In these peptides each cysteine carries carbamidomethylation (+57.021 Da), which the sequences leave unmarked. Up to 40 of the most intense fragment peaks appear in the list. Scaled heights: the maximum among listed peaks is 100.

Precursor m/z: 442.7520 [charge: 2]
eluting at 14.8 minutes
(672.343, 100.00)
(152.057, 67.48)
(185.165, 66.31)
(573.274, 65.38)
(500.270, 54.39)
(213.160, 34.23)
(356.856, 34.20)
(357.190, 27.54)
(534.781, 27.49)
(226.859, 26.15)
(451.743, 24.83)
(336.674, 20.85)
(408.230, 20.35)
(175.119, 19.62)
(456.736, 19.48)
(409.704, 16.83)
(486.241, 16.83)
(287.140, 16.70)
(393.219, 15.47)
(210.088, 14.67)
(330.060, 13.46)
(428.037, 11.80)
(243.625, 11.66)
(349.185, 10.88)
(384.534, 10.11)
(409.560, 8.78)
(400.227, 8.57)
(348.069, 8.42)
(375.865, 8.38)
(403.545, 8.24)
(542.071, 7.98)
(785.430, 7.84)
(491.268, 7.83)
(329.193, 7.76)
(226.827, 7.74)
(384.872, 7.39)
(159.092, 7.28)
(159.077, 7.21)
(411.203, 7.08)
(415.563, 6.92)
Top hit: VIVSHSSR (0.99)
Mods: none
Elemental formula: C37H65N13O12
Mass error: +2.1 ppm
Matched intensity: 45%
Backbone bonds with an ion: 6 of 7
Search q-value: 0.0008
Source protein: PEP-dependent dihydroxyacetone kinase, phosphoryl donor subunit DhaM (dhaM, P37349)
Location: 5-12
Observed mass: 883.489 Da
Order not fixed by the main ion series: none
Marked peaks:
672.343,y6
185.165,a2
573.274,y5
213.160,b2
336.674,y6^2
175.119,y1
486.241,y4
287.140,y5^2
393.219,y7^2
243.625,y4^2
349.185,y3
785.430,y7

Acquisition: Organism of origin: Escherichia coli. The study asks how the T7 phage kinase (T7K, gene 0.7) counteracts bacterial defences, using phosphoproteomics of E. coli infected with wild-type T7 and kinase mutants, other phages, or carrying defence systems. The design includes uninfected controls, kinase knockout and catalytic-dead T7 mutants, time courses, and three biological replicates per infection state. Sample conditions: material: cells. The peptides come from proteins digested with trypsin. Fragmentation | HCD.